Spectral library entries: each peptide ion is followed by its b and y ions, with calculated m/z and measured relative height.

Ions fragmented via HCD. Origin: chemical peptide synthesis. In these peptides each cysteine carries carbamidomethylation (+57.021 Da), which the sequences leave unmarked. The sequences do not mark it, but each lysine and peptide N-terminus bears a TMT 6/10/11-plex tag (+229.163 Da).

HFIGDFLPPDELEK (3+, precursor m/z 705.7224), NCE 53
  184.118 ... 200 "b1++"
  257.652 ... 400 "b2++"
  342.705 ... 300 "b4++"
  367.229 ... 10000 "b1"
  376.276 ... 3899 "y1"
  400.219 ... 600 "b5++"
  480.266 ... 100 "y6++"
  505.318 ... 2500 "y2"
  514.298 ... 4800 "b2"
  618.402 ... 1200 "y3"
  627.382 ... 800 "b3"
  684.403 ... 400 "b4"
  747.445 ... 800 "y4"
  799.430 ... 2800 "b5"
  801.435 ... 100 "y12++"
  862.472 ... 800 "y5"
  959.525 ... 400 "y6"

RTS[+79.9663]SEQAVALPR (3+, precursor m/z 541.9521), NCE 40
  175.119 ... 5200 "y1"
  193.639 ... 1200 "b1++"
  244.163 ... 1000 "b2++"
  272.172 ... 4199 "y2"
  327.662 ... 800 "b3++"
  385.256 ... 2400 "y3"
  386.271 ... 700 "b1"
  435.700 ... 1500 "b5++"
  456.293 ... 10000 "y4"
  499.729 ... 3201 "b6++"
  535.247 ... 2900 "b7++"
  555.361 ... 5801 "y5"
  584.782 ... 1300 "b8++"
  620.300 ... 500 "b9++"
  626.398 ... 5698 "y6"
  754.457 ... 3000 "y7"
  883.500 ... 900 "y8"
  970.532 ... 1000 "y9"

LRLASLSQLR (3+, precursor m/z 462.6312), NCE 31
  175.119 ... 7402 "y1"
  250.181 ... 3401 "b2++"
  252.150 ... 200 "y4++"
  288.203 ... 800 "y2"
  306.723 ... 200 "b3++"
  308.692 ... 200 "y5++"
  342.242 ... 500 "b4++"
  343.254 ... 1100 "b1"
  385.758 ... 1100 "b5++"
  416.262 ... 1100 "y3"
  442.300 ... 1400 "b6++"
  485.816 ... 2500 "b7++"
  503.294 ... 6899 "y4"
  522.320 ... 200 "y9++"
  549.845 ... 10000 "b8++"
  606.387 ... 3701 "b9++"
  616.378 ... 8301 "y5"
  703.410 ... 4199 "y6"
  774.447 ... 1801 "y7"
  887.531 ... 1100 "y8"
  970.625 ... 700 "b7"
  1098.683 ... 1200 "b8"

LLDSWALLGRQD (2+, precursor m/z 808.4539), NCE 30
  262.103 ... 700 "y2"
  343.254 ... 3799 "b1"
  456.338 ... 2600 "b2"
  475.226 ... 1600 "y4"
  571.365 ... 10000 "b3"
  588.310 ... 900 "y5"
  658.397 ... 1200 "b4"
  677.906 ... 6602 "b10++"
  701.394 ... 1000 "y6"
  741.935 ... 7002 "b11++"
  772.431 ... 1200 "y7"
  844.477 ... 1500 "b5"
  915.514 ... 2600 "b6"
  958.510 ... 1100 "y8"
  1028.598 ... 3000 "b7"
  1045.542 ... 8999 "y9"
  1141.682 ... 1899 "b8"
  1160.569 ... 2000 "y10"
  1273.654 ... 3201 "y11"

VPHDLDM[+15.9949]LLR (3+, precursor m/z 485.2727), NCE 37
  175.119 ... 2500 "y1"
  282.179 ... 5000 "b3++"
  288.203 ... 500 "y2"
  329.239 ... 9399 "b1"
  339.692 ... 10000 "b4++"
  396.234 ... 700 "b5++"
  401.287 ... 700 "y3"
  426.291 ... 3601 "b2"
  453.748 ... 2400 "b6++"
  514.763 ... 100 "y8++"
  527.265 ... 700 "b7++"
  548.323 ... 600 "y4"
  563.350 ... 700 "b3"
  663.349 ... 800 "y5"
  678.377 ... 500 "b4"
  776.433 ... 500 "y6"
  891.460 ... 500 "y7"

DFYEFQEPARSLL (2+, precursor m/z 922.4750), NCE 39
  245.186 ... 300 "y2"
  345.197 ... 10000 "b1"
  488.319 ... 700 "y4"
  492.266 ... 4299 "b2"
  559.356 ... 100 "y5"
  655.329 ... 3201 "b3"
  656.409 ... 5200 "y6"
  756.870 ... 700 "b10++"
  784.371 ... 6201 "b4"
  800.386 ... 300 "b11++"
  856.928 ... 200 "b12++"
  913.510 ... 400 "y8"
  931.440 ... 1801 "b5"
  1059.499 ... 1700 "b6"
  1188.541 ... 1400 "b7"
  1352.684 ... 500 "y11"
  1499.753 ... 1100 "y12"

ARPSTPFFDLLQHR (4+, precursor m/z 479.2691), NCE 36
  156.593 ... 100 "y2++"
  175.119 ... 1400 "y1"
  277.164 ... 300 "y4++"
  312.178 ... 1200 "y2"
  333.706 ... 200 "y5++"
  371.724 ... 1801 "b5++"
  420.250 ... 300 "b6++"
  440.236 ... 2900 "y3"
  493.785 ... 3899 "b7++"
  553.320 ... 2800 "y4"
  567.319 ... 1000 "b8++"
  624.832 ... 10000 "b9++"
  666.405 ... 700 "y5"
  681.374 ... 900 "b10++"
  742.441 ... 100 "b5"
  781.432 ... 700 "y6"
  928.500 ... 200 "y7"
  986.562 ... 300 "b7"
  1248.657 ... 500 "b9"

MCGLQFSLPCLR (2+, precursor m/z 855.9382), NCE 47
  175.119 ... 8901 "y1"
  288.203 ... 2100 "y2"
  361.211 ... 6401 "b1"
  448.234 ... 400 "y3"
  521.241 ... 4199 "b2"
  545.286 ... 4800 "y4"
  578.263 ... 10000 "b3"
  658.370 ... 900 "y5"
  691.347 ... 6802 "b4"
  745.403 ... 900 "y6"
  819.405 ... 6602 "b5"
  892.471 ... 800 "y7"
  966.474 ... 1300 "b6"
  1020.530 ... 300 "y8"
  1053.506 ... 900 "b7"
  1190.635 ... 400 "y10"

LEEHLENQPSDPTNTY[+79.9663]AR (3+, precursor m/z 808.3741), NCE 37
  175.119 ... 2300 "y1"
  246.156 ... 200 "y2"
  343.254 ... 400 "b1"
  369.703 ... 10000 "b4++"
  426.245 ... 2500 "b5++"
  451.692 ... 900 "y7++"
  472.297 ... 1700 "b2"
  489.186 ... 600 "y3"
  490.766 ... 4399 "b6++"
  547.788 ... 4299 "b7++"
  590.233 ... 800 "y4"
  601.248 ... 500 "y10++"
  601.339 ... 6499 "b3"
  611.817 ... 2100 "b8++"
  660.343 ... 300 "b9++"
  704.276 ... 1200 "y5"
  738.398 ... 5898 "b4"
  761.373 ... 400 "b11++"
  805.324 ... 600 "y6"
  851.482 ... 1300 "b5"
  902.377 ... 8999 "y7"
  980.525 ... 1000 "b6"
  1017.404 ... 500 "y8"
  1094.568 ... 900 "b7"
  1104.436 ... 900 "y9"
  1201.489 ... 2700 "y10"
  1222.627 ... 500 "b8"

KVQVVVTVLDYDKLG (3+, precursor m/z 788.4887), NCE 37
  294.218 ... 500 "b1++"
  343.752 ... 900 "b2++"
  407.781 ... 7100 "b3++"
  457.315 ... 8198 "b4++"
  506.850 ... 10000 "b5++"
  546.381 ... 3701 "y3"
  556.384 ... 5400 "b6++"
  587.428 ... 800 "b1"
  606.908 ... 4900 "b7++"
  656.442 ... 400 "b8++"
  661.408 ... 1300 "y4"
  686.497 ... 400 "b2"
  712.984 ... 100 "b9++"
  770.497 ... 700 "b10++"
  814.555 ... 1100 "b3"
  824.472 ... 2500 "y5"
  913.624 ... 900 "b4"
  939.498 ... 2500 "y6"
  1012.692 ... 1100 "b5"
  1052.583 ... 2100 "y7"
  1111.760 ... 400 "b6"
  1151.651 ... 700 "y8"
  1212.808 ... 200 "b7"
  1252.699 ... 1100 "y9"
  1351.767 ... 500 "y10"
  1450.835 ... 300 "y11"

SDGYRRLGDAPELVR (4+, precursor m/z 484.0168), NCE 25
  175.119 ... 1000 "y1"
  274.187 ... 200 "y2"
  307.187 ... 900 "y5++"
  387.271 ... 600 "y3"
  417.221 ... 8101 "b9+++"
  432.229 ... 3899 "b2"
  440.900 ... 1200 "b10+++"
  473.251 ... 500 "b11+++"
  501.279 ... 10000 "y13+++"
  516.265 ... 900 "b12+++"
  553.960 ... 1000 "b13+++"
  586.983 ... 1200 "b14+++"
  613.367 ... 1000 "y5"
  652.314 ... 800 "b4"
  684.404 ... 2000 "y6"
  830.436 ... 100 "b13++"

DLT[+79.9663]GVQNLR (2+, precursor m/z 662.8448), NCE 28
  175.119 ... 3000 "y1"
  288.203 ... 700 "y2"
  345.197 ... 3201 "b1"
  402.246 ... 800 "y3"
  458.281 ... 1500 "b2"
  530.305 ... 1600 "y4"
  639.295 ... 800 "b3"
  686.394 ... 10000 "y6"
  795.385 ... 1400 "b5"
  923.444 ... 500 "b6"
  980.492 ... 500 "y8"
  1037.487 ... 400 "b7"
  1150.571 ... 500 "b8"

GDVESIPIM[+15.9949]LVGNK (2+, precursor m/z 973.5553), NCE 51
  287.192 ... 900 "b1"
  376.276 ... 1000 "y1"
  402.219 ... 10000 "b2"
  490.319 ... 400 "y2"
  501.287 ... 2400 "b3"
  547.340 ... 900 "y3"
  615.378 ... 200 "y9++"
  630.330 ... 5000 "b4"
  646.409 ... 400 "y4"
  717.362 ... 2900 "b5"
  759.493 ... 100 "y5"
  830.446 ... 400 "b6"

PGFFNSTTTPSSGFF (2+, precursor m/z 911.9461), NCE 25
  166.086 ... 400 "y1"
  313.155 ... 1400 "y2"
  370.176 ... 200 "y3"
  457.208 ... 400 "y4"
  531.313 ... 200 "b3"
  641.293 ... 8599 "y6"
  678.381 ... 300 "b4"
  742.341 ... 1100 "y7"
  792.424 ... 500 "b5"
  879.456 ... 500 "b6"
  980.504 ... 1000 "b7"
  1081.552 ... 2400 "b8"
  1182.599 ... 10000 "b9"
  1366.684 ... 700 "b11"
  1453.716 ... 800 "b12"
  1510.738 ... 1200 "b13"